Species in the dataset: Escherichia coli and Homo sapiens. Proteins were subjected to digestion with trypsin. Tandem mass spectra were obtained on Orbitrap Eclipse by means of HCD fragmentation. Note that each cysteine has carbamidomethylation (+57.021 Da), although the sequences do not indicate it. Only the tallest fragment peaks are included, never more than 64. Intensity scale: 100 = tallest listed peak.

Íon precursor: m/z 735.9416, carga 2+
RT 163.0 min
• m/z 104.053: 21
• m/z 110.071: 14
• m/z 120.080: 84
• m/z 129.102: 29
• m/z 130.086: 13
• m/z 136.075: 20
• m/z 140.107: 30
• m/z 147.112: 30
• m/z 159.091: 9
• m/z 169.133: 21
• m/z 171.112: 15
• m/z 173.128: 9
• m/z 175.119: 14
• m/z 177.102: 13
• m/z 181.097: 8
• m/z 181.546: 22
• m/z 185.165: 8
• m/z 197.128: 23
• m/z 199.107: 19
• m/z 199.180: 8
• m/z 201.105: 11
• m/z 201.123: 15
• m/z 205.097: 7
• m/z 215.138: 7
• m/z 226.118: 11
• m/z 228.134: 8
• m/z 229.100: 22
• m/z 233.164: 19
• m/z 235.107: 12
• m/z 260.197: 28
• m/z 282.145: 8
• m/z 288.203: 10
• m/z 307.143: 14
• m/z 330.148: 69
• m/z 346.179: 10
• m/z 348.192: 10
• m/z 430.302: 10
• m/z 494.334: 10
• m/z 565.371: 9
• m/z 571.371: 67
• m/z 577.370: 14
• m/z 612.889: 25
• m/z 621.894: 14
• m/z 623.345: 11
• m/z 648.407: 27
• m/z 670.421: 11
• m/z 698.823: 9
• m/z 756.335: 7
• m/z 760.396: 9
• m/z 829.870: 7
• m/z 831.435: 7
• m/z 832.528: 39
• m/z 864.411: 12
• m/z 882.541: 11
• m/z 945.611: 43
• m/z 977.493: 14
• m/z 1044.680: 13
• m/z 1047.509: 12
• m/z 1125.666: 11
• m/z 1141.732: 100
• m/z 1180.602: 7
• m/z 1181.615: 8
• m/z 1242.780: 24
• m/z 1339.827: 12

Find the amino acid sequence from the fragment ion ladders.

The 2+ precursor at m/z 735.9416 corresponds to a neutral mass of 1469.869 Da.

y series, reading in from the C-terminus, initial value water plus a proton (19.018):
y1 147.112: +128.094 = K
y2 260.197: +113.085 = L/I
y4 430.302: +170.105 = perhaps A + V, or G + L/I (order unknown)
y5 577.370: +147.068 = F
y6 648.407: +71.037 = A
y? 832.528: +184.121 = perhaps A + L/I (order unknown)
y? 945.611: +113.083 = L/I
y? 1044.680: +99.069 = V
y? 1141.732: +97.052 = P
y? 1242.780: +101.048 = T
y? 1339.827: +97.047 = P
Last y ion to whole peptide (MH+): 131.05 = M

b ions: N-terminus first, starting mass one proton (1.007):
b2 229.100: +228.093 = perhaps D + L/I, or E + V, or M + P, or N + N (order unknown)
b3 330.148: +101.048 = T

From these steps alone: MPTPVL[184.121 Da]AF[170.105 Da]LK. L = Leu or Ile.

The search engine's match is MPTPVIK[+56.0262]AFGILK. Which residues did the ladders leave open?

Gap 184.121 -> K[+56.0262] (184.121)
Gap 170.105 -> GI (170.106)
Its calculated mass is 1469.868 Da, and the precursor gives 1469.869.

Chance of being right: 90%
Labelled peaks:
- 147.112: y1 +K
- 260.197: y2 +L
- 430.302: y4 +GI
- 577.370: y5 +F
- 648.407: y6 +A
- 832.528: y7 +K[+56.0262]
- 945.611: y8 +I
- 1044.680: y9 +V
- 1141.732: y10 +P
- 571.371: y10^2
- 1242.780: y11 +T
- 621.894: y11^2
- 1339.827: y12 +P
- 670.421: y12^2
- 229.100: b2 +MP
- 330.148: b3 +T
- 129.102: y1-18
- 130.086: y1-17
- 612.889: y11-18^2
- 201.105: a2
- 169.133: int(PV-28)
- 171.112: int(GI)
- 177.102: int(FG-28)
- 181.097: int(PT-18)
- 197.128: int(PV)
- 199.107: int(PT)
- 205.097: int(FG)
- 494.334: int(PVIK[+56.0262])
- 565.371: int(PVIK[+56.0262]A)
- 104.053: immonium M
- 120.080: immonium F